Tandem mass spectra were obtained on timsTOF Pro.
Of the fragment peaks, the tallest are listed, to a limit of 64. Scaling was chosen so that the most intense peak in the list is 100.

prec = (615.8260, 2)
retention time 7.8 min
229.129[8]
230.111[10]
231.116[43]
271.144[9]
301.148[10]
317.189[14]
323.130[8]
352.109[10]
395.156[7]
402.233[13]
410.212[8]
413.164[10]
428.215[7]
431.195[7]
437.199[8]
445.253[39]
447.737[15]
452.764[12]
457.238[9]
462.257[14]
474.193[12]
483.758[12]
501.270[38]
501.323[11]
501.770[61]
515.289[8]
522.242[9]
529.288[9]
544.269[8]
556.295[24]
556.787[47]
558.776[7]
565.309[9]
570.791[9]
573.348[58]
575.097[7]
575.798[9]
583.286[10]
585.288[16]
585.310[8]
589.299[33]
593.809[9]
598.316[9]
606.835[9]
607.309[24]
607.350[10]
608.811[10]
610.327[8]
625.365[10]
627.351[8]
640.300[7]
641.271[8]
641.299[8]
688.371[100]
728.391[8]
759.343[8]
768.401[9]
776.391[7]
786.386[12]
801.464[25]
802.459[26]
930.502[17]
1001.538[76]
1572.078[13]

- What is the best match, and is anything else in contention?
  1. TQAELDKQAAR | 99%

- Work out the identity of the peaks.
  y3 (317.19), y4 (445.25), y5 (573.35), y6 (688.37), y7 (801.46), y8 (930.50), y9 (1001.54), y9++ (501.27), y10++ (565.31), b2 (230.11), b3 (301.15), b7 (786.39), y2-NH3 (229.13), y8-NH3++ (457.24), y10-H2O++ (556.30), y10-NH3++ (556.79), b4-NH3 (413.16), b6-H2O (640.30), b6-NH3 (641.27), b7-H2O (768.40), precursor-NH3++ (607.31)